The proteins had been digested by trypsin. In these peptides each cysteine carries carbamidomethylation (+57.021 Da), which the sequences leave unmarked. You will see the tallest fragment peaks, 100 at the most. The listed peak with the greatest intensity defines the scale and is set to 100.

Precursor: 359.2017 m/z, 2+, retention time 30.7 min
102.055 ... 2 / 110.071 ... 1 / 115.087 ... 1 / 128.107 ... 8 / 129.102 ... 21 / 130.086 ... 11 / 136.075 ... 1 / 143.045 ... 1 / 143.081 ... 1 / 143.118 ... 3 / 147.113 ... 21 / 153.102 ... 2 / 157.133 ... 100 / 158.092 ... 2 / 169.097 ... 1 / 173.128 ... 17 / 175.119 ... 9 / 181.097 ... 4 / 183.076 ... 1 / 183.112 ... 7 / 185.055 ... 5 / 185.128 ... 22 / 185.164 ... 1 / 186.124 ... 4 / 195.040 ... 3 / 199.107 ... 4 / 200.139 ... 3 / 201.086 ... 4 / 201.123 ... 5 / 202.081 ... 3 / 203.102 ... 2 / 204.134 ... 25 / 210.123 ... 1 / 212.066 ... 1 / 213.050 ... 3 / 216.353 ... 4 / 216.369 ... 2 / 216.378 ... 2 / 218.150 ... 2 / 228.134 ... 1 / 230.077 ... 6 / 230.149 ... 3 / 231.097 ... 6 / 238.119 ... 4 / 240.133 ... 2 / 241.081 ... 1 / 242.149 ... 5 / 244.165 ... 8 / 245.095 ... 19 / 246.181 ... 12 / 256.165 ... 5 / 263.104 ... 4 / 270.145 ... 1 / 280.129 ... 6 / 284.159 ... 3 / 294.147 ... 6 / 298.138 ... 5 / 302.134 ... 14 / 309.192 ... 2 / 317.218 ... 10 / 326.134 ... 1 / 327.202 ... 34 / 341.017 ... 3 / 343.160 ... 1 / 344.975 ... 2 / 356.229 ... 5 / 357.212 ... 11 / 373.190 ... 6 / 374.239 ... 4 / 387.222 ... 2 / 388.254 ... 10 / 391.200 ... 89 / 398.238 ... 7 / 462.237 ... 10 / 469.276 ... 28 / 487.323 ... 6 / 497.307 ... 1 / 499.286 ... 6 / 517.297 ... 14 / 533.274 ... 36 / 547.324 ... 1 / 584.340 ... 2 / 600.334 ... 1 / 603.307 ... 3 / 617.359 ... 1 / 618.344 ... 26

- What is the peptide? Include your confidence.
  AIAAPM[Oxidation]K
Est. probability: 0.95

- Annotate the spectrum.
  115.087 is int(AA-CO), 129.102 is y1-H2O, 130.086 is y1-NH3, 143.081 is int(AA), 147.113 is y1, 157.133 is a2, 169.097 is int(AP), 185.128 is b2, 230.149 is y2-CH4SO, 240.133 is int(AAP), 245.095 is int(PM[Oxidation]), 256.165 is b3, 294.147 is y2, 309.192 is b4-H2O, 327.202 is b4, 373.190 is y3-H2O, 391.200 is y3, 398.238 is y4-CH4SO, 462.237 is y4, 469.276 is y5-CH4SO, 533.274 is y5

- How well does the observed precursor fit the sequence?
  The error is -0.3 ppm, given a calculated m/z of 359.2018.